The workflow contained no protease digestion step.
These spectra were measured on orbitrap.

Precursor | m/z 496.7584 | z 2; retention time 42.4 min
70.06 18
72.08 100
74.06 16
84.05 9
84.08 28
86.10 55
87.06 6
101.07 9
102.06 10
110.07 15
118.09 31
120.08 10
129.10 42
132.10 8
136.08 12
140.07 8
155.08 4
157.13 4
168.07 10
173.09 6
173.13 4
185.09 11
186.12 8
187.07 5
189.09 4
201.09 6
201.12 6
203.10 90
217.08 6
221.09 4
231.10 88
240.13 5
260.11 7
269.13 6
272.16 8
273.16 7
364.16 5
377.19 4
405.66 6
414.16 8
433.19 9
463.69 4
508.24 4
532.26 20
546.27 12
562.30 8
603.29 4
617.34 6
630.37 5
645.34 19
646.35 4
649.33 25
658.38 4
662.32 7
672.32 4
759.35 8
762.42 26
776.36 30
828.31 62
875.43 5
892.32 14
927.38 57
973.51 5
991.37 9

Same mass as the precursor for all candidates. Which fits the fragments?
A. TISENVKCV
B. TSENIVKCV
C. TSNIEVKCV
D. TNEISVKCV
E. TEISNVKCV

E.

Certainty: 99%
Labelled peaks: V immonium (72.08); a2 (203.10); b2 (231.10); L/I immonium (86.10); y1 (118.09); K-NH3 immonium (84.08); y7 (762.42); y6 (649.33); a1 (74.06); E immonium (102.06); E-H2O immonium (84.05); y5 (562.30); N immonium (87.06); internal-IS (201.12); b8 (875.43); internal-IS-CO (173.13); y2 (221.09)